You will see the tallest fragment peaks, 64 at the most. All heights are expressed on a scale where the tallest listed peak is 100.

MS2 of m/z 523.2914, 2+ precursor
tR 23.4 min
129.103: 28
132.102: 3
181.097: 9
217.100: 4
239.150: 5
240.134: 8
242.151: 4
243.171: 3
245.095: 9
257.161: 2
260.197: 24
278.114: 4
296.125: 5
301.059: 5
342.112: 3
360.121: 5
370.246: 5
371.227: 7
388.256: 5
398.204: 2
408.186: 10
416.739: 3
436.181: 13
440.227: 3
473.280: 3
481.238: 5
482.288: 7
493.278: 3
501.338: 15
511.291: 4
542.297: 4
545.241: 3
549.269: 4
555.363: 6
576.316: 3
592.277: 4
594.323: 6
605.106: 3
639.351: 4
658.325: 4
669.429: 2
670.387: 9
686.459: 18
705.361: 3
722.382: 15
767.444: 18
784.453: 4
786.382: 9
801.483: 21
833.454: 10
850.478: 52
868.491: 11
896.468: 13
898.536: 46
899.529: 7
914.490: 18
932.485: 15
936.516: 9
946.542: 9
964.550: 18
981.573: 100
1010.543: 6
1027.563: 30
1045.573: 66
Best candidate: M[Oxidation]PDGKIQKL (99%)
Modified residues: oxidation on M1
Elemental formula: C45H80N12O14S
Theoretical neutral mass: 1044.5638 Da
Precursor error: +4.3 ppm
Explained intensity: 52%
Cleavages seen: 7 of 8
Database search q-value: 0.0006
Protein: Phenylalanine--tRNA ligase beta subunit (FARSB, Q9NSD9)
Residues: 100-108
Organism: Homo sapiens
Observed mass: 1044.568 Da
Residues the ladder does not order: G4-K5
Annotated peaks: 132.102 [y1], 260.197 [y2], 388.256 [y3], 501.338 [y4], 686.459 [y6], 801.483 [y7], 898.536 [y8], 245.095 [b2], 360.121 [b3], 545.241 [b5], 658.325 [b6], 786.382 [b7], 914.490 [b8], 243.171 [y2-NH3], 370.246 [y3-H2O], 371.227 [y3-NH3], 669.429 [y6-NH3], 784.453 [y7-NH3], 181.097 [b2-CH4SO], 296.125 [b3-CH4SO], 342.112 [b3-H2O], 481.238 [b5-CH4SO], 594.323 [b6-CH4SO], 722.382 [b7-CH4SO], 850.478 [b8-CH4SO], 896.468 [b8-H2O], 217.100 [a2], 1045.573 [precursor], 398.204 [internal-PDGK], 511.291 [internal-PDGKI], 639.351 [internal-PDGKIQ]

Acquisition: The material is from Homo sapiens. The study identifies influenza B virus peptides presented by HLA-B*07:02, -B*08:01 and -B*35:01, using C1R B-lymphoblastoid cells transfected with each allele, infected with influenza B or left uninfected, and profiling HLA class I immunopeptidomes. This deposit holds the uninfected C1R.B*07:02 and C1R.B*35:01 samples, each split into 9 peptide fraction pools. Sample conditions: strain: C1R.B*35:01; material: B-lymphoblastoid cells; genotype: transfected with HLA-B*35:01; treatment: uninfected; extract: HLA class I peptides immunopurified with W6/32 antibody; fraction: pool 3. The experiment did not involve protease digestion of the sample. The instrument in this experiment was Q Exactive.